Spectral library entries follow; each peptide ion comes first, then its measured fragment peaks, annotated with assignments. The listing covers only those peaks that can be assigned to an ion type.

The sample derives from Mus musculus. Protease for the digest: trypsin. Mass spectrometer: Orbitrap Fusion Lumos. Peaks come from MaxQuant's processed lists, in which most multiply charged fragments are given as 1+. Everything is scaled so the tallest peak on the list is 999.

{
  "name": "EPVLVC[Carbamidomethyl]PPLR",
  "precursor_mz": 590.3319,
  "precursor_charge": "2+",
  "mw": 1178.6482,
  "msms": [[175.119, 122, "y1"], [199.108, 81, "a2"], [209.092, 105, "b2-18"], [227.103, 47, "b2"], [308.162, 59, "b3-18"], [321.674, 49, "y5^2"], [421.246, 188, "b4-18"], [465.283, 98, "y4-17"], [482.310, 519, "y4"], [625.318, 56, "y5-17"], [642.340, 999, "y5"], [741.409, 852, "y6"], [854.491, 512, "y7"], [953.560, 276, "y8"]]
}
Assignment confidence: firm, 99%

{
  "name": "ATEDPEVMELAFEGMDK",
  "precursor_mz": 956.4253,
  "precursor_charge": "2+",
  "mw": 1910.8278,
  "msms": [[155.081, 123, "b2-18"], [173.092, 191, "b2"], [185.092, 49, "DP-28 internal"], [199.108, 98, "PE-28 internal"], [213.086, 86, "DP internal"], [227.065, 70, "ED-18 internal"], [227.103, 388, "PE internal"], [231.097, 47, "TE internal"], [245.078, 57, "ED internal"], [262.142, 94, "y2"], [284.125, 109, "b3-18"], [326.171, 214, "PEV internal"], [342.130, 134, "EDP internal"], [346.124, 144, "TED internal"], [417.160, 142, "b4"], [450.203, 234, "y4"], [457.209, 65, "PEVM internal"], [579.248, 188, "y5"], [586.256, 87, "PEVME internal"], [625.239, 49, "b6-18"], [643.265, 60, "b6"], [699.335, 72, "PEVMEL internal"], [726.315, 430, "y6"], [742.322, 78, "b7"], [748.338, 86, "y13^2"], [748.846, 87, "y13^2 isotope"], [797.351, 527, "y7"], [910.432, 421, "y8"], [1039.483, 412, "y9"], [1170.519, 999, "y10"], [1269.587, 534, "y11"], [1398.618, 194, "y12"], [1495.677, 856, "y13"], [1610.679, 60, "y14"]]
}
Assignment confidence: firm, 99%